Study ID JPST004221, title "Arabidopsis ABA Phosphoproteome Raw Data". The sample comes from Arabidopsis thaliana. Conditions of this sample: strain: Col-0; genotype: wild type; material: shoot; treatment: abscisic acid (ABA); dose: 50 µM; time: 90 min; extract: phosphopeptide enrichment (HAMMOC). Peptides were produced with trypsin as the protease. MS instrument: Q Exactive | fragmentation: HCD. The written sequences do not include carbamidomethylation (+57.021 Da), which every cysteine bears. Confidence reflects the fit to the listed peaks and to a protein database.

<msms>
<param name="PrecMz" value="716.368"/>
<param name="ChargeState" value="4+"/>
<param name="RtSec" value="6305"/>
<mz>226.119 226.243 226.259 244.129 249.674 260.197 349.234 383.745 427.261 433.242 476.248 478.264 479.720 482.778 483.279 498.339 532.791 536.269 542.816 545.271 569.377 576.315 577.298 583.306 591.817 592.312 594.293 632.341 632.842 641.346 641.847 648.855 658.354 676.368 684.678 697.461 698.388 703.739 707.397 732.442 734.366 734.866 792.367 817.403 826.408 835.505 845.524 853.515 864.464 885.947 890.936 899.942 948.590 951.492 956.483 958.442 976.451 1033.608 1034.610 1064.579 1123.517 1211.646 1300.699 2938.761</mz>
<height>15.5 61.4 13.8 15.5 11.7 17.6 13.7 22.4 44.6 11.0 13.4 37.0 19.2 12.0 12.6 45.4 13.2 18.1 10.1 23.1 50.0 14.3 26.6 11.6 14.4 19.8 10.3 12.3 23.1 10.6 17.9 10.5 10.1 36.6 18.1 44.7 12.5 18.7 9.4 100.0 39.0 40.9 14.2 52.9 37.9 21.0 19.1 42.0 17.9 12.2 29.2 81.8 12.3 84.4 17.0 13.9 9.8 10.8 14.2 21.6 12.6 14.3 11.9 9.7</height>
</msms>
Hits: {"DKFSVVPLESHNNPSFISS[Phospho]PNLIIK": "90%"}
Formula: C127H201N32O41P
Calculated mass: 2861.4365 Da
Matched intensity: 50%
Cleavages seen: 10 of 24
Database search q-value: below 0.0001
Protein: Cyclin-dependent kinase-like protein (At1g12330, Q9LNB2)
Residues: 112-136
Precursor neutral mass: 2861.443 Da
Assignments: y2 260.197; y6 697.461; y6++ 349.234; y7 864.464; y8 951.492; y8++ 476.248; y9 1064.579; y9++ 532.791; y10 1211.646; b2 244.129; b5 577.298; b6 676.368; b13++ 734.366; b15++ 826.408; b16++ 899.942; b17++ 956.483; y7-H3PO4++ 383.745; y8-H3PO4 853.515; y8-H3PO4++ 427.261; b2-H2O 226.119; b6-H2O 658.354; b15-H2O++ 817.403; b16-H2O++ 890.936; b20-NH3++ 1123.517; internal FSVV 433.242; b13++ iso1 734.866